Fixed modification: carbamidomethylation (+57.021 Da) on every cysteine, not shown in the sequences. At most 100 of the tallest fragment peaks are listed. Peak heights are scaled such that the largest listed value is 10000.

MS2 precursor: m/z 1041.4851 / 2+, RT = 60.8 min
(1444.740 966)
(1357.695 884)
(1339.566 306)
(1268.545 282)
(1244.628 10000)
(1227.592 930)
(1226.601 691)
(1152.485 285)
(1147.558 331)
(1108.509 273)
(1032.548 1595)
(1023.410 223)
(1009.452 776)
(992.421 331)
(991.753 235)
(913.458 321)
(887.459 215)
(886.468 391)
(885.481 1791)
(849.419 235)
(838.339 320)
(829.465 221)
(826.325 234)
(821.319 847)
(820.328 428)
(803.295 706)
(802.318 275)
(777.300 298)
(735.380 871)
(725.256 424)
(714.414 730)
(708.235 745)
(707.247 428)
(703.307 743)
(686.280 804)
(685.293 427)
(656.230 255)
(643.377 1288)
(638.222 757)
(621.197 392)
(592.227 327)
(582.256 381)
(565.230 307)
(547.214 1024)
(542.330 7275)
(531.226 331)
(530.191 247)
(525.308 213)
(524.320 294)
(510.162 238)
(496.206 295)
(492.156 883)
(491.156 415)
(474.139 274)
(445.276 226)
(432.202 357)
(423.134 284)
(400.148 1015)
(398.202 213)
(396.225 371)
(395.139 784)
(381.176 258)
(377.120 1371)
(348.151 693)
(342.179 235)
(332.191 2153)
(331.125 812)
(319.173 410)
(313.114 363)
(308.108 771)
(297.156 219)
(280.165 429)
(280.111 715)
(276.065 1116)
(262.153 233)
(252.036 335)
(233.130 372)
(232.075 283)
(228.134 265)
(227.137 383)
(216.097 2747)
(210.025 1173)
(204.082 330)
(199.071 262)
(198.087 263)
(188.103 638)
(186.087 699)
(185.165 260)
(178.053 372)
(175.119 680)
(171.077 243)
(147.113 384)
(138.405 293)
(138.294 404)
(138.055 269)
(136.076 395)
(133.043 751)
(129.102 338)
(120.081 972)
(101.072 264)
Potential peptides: {"NTDCFSLPDFGNATPIGQK": "very strong"}
PTMs: only the fixed ones; Formula: C90H136N24O31S; Calculated monoisotopic mass: 2080.9524 Da; Bond coverage: 14 of 18; Protein match: Sushi domain-containing protein (CFH, A0ABI7ZF47); Protein positions: 993-1011; Neutral mass: 2080.956 Da; Order not shown by the fragments: N1-T2, P8-D9, G11-N12, G17-Q18
Explained peaks:
101.072 Imm-Q
120.081 Imm-F
129.102 y1-H2O
133.043 Imm-C(cam)
147.113 y1
186.087 int(NA)
188.103 a2
198.087 b2-H2O
199.071 b2-NH3
216.097 b2
276.065 int(DC)
280.111 int(CF-CO)
308.108 int(CF)
313.114 b3-H2O
331.125 b3
332.191 y3
395.139 int(CFS)
396.225 int(PIGQ)
423.134 int(DCF)
445.276 y4
491.156 b4
510.162 int(DCFS)
525.308 y5-NH3
542.330 y5
621.197 b5-NH3
638.222 b5
643.377 y6
707.247 b6-H2O
708.235 b6-NH3
714.414 y7
725.256 b6
820.328 b7-H2O
821.319 b7-NH3
838.339 b7
885.481 y9
1032.548 y10
1226.601 y12-H2O
1227.592 y12-NH3
1244.628 y12
1357.695 y13
1444.740 y14

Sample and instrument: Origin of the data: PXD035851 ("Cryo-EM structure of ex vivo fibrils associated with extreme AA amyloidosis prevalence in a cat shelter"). In terms of species, the sample is from Felis catus. Conditions of this sample: strain: domestic short hair; material: kidney; health: AA amyloidosis with renal failure; setting: animal shelter. Proteins were proteolysed with trypsin. The measurements used Q Exactive as the mass spectrometer and HCD for fragmentation.